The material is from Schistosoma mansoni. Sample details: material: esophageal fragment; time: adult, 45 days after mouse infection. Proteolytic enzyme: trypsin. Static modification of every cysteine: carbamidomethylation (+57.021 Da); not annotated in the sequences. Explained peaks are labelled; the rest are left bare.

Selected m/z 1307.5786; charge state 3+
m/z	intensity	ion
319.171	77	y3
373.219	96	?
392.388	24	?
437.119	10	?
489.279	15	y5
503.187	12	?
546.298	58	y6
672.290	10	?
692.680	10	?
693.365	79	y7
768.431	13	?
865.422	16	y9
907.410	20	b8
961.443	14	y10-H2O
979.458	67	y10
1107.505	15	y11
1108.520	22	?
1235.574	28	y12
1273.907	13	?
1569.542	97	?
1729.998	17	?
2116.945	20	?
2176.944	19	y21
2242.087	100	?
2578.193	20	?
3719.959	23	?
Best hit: DLSSNYNIGVFDQYQPTGQDNSNQQQNGDFGGISGR
Probability: 90%
Chemical formula: C164H242N50O63
Calculated monoisotopic mass: 3919.7270 Da
Precursor error: -3.3 ppm
Intensity explained: 45%
Cleavages seen: 10 of 35
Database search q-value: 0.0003
Protein: Putative leucine-rich transmembrane proteins (A0A3Q0KPC2)
Protein positions: 280-315
Species: Schistosoma mansoni
Order not fixed by the main ion series: D1-I8, G9-Q15, P16-Q24, G28-D29, G32-I33, S34-R36